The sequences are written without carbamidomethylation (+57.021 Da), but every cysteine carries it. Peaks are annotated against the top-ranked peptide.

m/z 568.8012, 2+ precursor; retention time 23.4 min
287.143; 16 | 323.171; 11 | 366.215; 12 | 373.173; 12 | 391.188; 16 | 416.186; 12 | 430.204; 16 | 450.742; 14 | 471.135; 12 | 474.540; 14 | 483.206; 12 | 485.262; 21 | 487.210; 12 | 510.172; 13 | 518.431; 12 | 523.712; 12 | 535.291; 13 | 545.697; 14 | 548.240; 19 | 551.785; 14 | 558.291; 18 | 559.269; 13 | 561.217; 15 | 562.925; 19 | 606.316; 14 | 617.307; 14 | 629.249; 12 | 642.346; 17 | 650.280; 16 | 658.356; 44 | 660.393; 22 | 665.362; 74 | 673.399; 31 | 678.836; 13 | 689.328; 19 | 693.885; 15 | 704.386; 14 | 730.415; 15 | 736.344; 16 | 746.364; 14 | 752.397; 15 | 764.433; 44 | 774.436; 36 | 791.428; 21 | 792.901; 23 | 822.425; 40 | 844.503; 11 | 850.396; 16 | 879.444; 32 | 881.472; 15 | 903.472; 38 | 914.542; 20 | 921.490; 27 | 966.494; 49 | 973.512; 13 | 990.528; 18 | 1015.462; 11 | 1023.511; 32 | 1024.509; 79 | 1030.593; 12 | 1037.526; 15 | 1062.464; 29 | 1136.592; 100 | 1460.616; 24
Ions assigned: 665.362 y5+, 764.433 y6+ +V, 966.494 y8+ +SD, 1023.511 y9+ +G, 373.173 b4+, 1136.592 prec+
Hits:
- IGSDVYQINK | secure, 99%
Modifications: none | Molecular formula: C50H81N13O17 | Calculated monoisotopic mass: 1135.5873 Da | Matched intensity: 22% | Backbone bonds with an ion: 4 of 9 | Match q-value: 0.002 | Source protein: HTH cro/C1-type domain-containing protein (SAMN05444388_101172, A0A1M5FYR8)

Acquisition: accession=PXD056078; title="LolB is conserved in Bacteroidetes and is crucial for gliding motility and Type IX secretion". Organism(s): Flavobacterium johnsoniae. Enzyme used for proteolysis: trypsin. Acquisition instrument: timsTOF Pro.